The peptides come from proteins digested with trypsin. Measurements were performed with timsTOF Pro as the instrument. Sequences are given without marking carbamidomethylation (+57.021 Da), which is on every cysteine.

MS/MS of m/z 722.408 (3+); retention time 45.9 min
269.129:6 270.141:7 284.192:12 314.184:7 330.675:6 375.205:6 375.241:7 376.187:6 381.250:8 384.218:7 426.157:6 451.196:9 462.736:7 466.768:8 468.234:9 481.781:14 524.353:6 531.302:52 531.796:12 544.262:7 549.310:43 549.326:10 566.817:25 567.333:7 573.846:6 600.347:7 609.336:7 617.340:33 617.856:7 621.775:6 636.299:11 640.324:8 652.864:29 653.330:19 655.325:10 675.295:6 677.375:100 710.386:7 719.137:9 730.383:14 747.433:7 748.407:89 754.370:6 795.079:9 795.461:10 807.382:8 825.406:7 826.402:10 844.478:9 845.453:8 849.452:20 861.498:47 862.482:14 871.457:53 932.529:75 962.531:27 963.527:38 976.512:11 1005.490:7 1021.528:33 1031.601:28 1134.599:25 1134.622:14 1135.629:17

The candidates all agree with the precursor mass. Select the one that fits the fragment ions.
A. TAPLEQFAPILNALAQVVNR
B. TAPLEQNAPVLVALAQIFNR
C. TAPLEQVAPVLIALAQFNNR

Answer: B
Count the b and y ions that match: 3 for A, 13 for B and 2 for C.

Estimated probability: 0.99
Interpreted peaks: 270.141 -> b3, 330.675 -> y5-NH3^2, 375.205 -> internal IFN, 381.250 -> internal APVL, 466.768 -> y8^2, 531.302 -> y4-H2O, 549.310 -> y4, 640.324 -> b6, 677.375 -> y5, 748.407 -> y6, 754.370 -> b7, 825.406 -> b8, 844.478 -> y7-NH3, 861.498 -> y7, 932.529 -> y8, 1021.528 -> b10, 1031.601 -> y9, 1134.622 -> b11, 1135.629 -> b11+i